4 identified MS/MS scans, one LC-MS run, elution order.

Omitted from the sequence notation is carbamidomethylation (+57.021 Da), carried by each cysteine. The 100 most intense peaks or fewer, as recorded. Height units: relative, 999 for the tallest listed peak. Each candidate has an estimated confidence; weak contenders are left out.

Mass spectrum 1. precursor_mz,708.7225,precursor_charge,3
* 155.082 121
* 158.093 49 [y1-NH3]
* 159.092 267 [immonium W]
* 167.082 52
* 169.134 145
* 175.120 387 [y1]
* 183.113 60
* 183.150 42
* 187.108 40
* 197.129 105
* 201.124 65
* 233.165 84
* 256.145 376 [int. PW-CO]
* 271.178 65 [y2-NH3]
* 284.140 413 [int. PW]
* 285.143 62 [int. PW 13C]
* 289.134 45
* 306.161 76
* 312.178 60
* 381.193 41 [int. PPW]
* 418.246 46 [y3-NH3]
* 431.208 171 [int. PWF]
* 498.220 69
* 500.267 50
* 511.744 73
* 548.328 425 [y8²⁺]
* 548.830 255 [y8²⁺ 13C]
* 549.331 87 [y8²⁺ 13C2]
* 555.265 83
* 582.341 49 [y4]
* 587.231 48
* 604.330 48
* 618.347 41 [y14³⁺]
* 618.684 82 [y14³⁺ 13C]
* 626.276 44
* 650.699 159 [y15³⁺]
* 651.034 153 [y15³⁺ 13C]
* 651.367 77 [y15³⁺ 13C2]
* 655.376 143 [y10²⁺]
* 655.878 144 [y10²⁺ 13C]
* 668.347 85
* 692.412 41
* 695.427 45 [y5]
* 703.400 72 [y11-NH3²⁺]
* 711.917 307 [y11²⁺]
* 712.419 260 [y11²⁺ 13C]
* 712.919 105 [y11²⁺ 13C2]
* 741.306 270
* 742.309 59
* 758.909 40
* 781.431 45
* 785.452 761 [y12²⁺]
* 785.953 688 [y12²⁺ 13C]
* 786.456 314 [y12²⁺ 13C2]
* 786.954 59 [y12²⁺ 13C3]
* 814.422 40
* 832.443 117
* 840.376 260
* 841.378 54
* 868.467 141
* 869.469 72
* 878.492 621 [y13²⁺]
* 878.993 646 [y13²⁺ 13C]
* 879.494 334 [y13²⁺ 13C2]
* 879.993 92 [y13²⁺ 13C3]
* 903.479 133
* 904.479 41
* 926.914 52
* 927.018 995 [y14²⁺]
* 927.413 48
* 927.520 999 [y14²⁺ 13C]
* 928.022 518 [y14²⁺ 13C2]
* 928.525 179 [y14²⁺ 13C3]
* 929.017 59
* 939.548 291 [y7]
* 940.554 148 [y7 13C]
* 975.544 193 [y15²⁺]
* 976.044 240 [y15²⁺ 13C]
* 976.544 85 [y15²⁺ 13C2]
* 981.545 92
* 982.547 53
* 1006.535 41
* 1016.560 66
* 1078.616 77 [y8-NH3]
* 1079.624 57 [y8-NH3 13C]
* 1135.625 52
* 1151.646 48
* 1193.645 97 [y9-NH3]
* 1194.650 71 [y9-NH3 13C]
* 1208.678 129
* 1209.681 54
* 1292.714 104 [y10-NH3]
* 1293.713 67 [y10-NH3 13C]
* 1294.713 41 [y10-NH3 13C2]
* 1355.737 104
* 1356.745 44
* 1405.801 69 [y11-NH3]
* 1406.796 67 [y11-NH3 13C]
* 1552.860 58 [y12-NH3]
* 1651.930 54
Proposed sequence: SSPPWFIVDRPFLFFIR, firm
Molecular formula: C107H150N24O22
Mass error: +4.7 ppm
Matched intensity: 77%
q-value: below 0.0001
Measured neutral mass: 2123.146 Da
Residues the ladder does not order: V8-D9, P11-F12, F14-I16

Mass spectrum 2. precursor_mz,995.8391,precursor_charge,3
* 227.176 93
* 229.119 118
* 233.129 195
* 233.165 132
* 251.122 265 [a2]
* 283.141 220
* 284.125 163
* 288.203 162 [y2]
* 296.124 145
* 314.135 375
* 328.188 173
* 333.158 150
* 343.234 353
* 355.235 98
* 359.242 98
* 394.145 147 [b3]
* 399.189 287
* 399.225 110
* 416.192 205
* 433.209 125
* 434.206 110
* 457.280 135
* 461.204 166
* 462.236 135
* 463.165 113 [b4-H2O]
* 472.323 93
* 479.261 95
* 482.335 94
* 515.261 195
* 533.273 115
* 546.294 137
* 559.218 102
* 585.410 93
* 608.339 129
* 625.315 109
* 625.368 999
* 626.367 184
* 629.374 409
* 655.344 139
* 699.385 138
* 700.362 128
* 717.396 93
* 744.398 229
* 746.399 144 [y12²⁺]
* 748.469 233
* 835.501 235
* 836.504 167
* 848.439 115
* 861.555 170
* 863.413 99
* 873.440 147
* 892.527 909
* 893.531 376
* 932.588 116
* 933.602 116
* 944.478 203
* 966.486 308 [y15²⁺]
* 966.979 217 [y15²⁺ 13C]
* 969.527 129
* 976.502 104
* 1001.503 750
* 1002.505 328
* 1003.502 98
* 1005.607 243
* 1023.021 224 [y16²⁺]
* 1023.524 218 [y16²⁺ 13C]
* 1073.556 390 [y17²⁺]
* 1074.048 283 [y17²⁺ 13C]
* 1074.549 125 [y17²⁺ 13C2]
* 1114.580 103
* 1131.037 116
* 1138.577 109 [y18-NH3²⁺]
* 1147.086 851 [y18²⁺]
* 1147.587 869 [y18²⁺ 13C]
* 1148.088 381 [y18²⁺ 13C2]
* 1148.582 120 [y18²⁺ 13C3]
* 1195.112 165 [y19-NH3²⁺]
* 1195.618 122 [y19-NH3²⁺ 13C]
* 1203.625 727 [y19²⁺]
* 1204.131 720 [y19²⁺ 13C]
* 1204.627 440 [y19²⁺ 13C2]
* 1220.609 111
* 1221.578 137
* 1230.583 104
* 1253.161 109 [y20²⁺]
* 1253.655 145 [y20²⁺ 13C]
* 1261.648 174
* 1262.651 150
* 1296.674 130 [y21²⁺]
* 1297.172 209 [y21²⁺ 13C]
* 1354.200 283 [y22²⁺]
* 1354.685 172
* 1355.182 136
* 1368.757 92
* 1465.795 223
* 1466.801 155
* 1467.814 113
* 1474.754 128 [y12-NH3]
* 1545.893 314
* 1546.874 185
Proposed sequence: FMDSVIFTLYNYASNQREEYLLLR, good
Molecular formula: C137H205N33O40S
Mass error: +7.1 ppm
Matched intensity: 37%
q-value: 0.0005
Measured neutral mass: 2984.495 Da
Residues the ladder does not order: F1-M2, Y10-Y12, A13-L22, L23-R24

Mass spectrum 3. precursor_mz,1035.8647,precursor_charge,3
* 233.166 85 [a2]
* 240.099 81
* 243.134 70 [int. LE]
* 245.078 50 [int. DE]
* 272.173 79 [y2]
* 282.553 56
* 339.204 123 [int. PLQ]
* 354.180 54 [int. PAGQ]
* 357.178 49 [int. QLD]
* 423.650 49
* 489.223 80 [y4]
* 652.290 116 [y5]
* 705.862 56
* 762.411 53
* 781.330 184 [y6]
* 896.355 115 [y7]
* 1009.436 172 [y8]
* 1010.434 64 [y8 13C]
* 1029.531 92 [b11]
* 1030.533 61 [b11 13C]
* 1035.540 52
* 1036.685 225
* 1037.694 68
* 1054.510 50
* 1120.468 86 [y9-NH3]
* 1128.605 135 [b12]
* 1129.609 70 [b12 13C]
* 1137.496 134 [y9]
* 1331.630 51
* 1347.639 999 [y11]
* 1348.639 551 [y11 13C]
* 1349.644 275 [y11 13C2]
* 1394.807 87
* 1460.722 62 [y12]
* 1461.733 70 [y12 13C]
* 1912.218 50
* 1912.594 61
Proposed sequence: LFTSPAGQGLGVLEQFIPLQLDEYGCPR, good
Molecular formula: C141H217N35O42S
Mass error: +2.6 ppm
Matched intensity: 80%
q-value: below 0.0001
Measured neutral mass: 3104.572 Da
Residues the ladder does not order: L1-G11, L13-F16, P18-L19, G25-C26, P27-R28

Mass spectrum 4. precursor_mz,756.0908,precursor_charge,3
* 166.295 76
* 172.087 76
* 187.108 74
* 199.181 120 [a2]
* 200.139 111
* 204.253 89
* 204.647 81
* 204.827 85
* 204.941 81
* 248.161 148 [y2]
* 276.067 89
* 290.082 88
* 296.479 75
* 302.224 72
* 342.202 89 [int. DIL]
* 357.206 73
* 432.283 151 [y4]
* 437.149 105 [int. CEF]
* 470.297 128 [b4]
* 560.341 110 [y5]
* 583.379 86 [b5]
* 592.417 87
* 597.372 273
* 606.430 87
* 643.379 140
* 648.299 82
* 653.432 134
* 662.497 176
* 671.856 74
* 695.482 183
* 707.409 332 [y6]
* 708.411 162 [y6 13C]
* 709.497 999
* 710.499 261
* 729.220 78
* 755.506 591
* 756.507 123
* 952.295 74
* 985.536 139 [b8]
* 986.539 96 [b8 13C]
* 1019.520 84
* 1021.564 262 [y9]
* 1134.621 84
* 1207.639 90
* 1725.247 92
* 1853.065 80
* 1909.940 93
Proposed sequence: ILKDILCEFLSNIFQALTK, good
Molecular formula: C105H172N24O29S
Mass error: +2.8 ppm
Matched intensity: 28%
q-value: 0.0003
Measured neutral mass: 2265.251 Da
Residues the ladder does not order: I1-D4, L6-E8, F9-L10, S11-I13, A16-L17, T18-K19

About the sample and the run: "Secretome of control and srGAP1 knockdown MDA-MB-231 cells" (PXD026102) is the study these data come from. Sampled organism(s): Homo sapiens. The study asks how knockdown of the Rho GTPase-activating protein srGAP1 changes the proteins secreted by MDA-MB-231 breast cancer cells, in relation to metastasis. Conditioned media from control and srGAP1 shRNA knockdown cells were compared by label-free proteomics, with three biological replicates each measured in technical duplicate. Recorded for this sample: strain: MDA-MB-231; material: conditioned medium (secretome); health: breast cancer; time: 48 h conditioning. Digestion was done with trypsin. Source instrument: Q Exactive HF.